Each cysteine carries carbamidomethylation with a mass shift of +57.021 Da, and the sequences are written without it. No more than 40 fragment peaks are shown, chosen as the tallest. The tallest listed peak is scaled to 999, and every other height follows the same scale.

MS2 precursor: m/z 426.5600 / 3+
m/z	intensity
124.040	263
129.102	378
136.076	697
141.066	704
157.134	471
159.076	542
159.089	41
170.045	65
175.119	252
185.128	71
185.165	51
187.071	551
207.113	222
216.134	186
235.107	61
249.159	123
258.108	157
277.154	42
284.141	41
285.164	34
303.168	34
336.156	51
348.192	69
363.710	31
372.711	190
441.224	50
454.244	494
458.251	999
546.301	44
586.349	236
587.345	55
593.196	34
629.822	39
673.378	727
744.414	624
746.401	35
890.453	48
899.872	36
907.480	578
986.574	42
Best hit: GEAIYASKPWR
Est. probability: 0.99
Could also be: none in contention
Mods: none
Explained intensity: 80%
Source protein: Tissue alpha-L-fucosidase (FUCA1, P04066)
Position in protein: 366-376
Taxon: Homo sapiens
Observed mass: 1276.658 Da
Peaks accounted for:
136.076 imm(Y)
157.134 int(AI-CO)
159.076 a2
175.119 y1
185.128 int(AI)
187.071 b2
207.113 int(YA-CO)
216.134 int(SK)
235.107 int(YA)
249.159 int(IY-CO)
258.108 b3
277.154 int(IY)
284.141 int(PW)
285.164 y4-NH3++
348.192 int(AIY)
363.710 y6-H2O++
372.711 y6++
441.224 y3-NH3
454.244 y7++
458.251 y3
546.301 y9++
586.349 y4
673.378 y5
744.414 y6
890.453 y7-NH3
907.480 y7

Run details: This one is from Homo sapiens. Fragmentation was done with HCD.